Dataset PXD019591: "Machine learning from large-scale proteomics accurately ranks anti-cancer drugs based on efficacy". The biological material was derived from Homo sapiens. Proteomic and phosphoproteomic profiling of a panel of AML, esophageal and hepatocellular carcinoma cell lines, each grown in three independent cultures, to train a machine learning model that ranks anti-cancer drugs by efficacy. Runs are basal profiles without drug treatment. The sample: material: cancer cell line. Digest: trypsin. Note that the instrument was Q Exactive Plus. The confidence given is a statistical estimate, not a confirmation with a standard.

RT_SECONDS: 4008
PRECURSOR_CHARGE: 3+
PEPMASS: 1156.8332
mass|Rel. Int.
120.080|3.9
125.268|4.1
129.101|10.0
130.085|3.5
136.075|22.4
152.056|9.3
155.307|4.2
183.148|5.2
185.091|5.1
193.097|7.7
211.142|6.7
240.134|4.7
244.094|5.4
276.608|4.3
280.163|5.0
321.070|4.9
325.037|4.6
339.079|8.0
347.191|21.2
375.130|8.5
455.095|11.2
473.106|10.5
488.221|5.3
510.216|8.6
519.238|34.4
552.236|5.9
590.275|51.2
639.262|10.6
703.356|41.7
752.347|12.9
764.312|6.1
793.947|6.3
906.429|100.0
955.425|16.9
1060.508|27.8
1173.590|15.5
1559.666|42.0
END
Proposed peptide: LDDAHSLGSGAGEGYEPIS(ph)DDELDEILAGDAEK, probability 90%
Formula: C142H219N36O63P | Theoretical neutral mass: 3467.4777 Da | Share of listed intensity explained: 77% | Backbone bonds with an ion: 10 of 32 | From protein: Zinc finger CCCH domain-containing protein 13 (ZC3H13, Q5T200) | Location: 1447-1479 | Residues whose order the peaks leave open: L1-H5, G8-E16, P17-E22, D24-I26, G29-D30, A31-K33
Fragment annotation: y1-H2O at 129.101 | y1-NH3 at 130.085 | Y immonium at 136.075 | PI-CO internal at 183.148 | PI internal at 211.142 | y3 at 347.191 | y5 at 519.238 | b5 at 552.236 | y6 at 590.275 | b6 at 639.262 | y7 at 703.356 | b7 at 752.347 | y17-H3PO4^2 at 906.429 | y17^2 at 955.425 | y10 at 1060.508 | y11 at 1173.590 | b16 at 1559.666